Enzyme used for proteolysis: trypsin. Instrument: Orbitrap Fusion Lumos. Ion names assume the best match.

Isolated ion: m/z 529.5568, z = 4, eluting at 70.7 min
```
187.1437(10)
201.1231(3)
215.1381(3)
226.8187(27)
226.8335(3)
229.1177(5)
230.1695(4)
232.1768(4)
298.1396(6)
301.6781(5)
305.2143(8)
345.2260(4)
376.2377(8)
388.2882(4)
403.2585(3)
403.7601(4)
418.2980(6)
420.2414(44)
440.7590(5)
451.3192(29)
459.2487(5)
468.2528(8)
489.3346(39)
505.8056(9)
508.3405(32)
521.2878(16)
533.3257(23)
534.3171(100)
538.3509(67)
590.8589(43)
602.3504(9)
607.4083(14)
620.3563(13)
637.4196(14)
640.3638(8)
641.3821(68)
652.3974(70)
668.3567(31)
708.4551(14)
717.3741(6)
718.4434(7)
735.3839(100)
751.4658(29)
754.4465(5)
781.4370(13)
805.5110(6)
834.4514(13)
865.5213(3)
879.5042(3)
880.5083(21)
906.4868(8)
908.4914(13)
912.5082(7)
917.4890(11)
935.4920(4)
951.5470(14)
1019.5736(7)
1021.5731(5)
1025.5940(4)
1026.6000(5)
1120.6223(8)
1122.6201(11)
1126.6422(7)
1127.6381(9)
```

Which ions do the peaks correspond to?
187.1437: int TL-CO
201.1231: int LS
215.1381: int TL
305.2143: cleaved tag
420.2414: b1
505.8056: y6++
533.3257: b2
534.3171: y7++
590.8589: y8++
602.3504: b3-H2O
620.3563: b3
641.3821: y9++
717.3741: b4-H2O
735.3839: b4
834.4514: b5
865.5213: y5-NH3
917.4890: b6-H2O
935.4920: b6

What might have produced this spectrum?
[TMTpro]-DLSDVTLGQFAGK[TMTpro]R, 99%
Looks chimeric with: [TMTpro]-DTFIPTVGK[TMTpro] [z=3] - y1 451.3192, y2 508.3405, b2 521.2878, y3 607.4083, b3 668.3567, y4 708.4551, b4 781.4370, y5 805.5110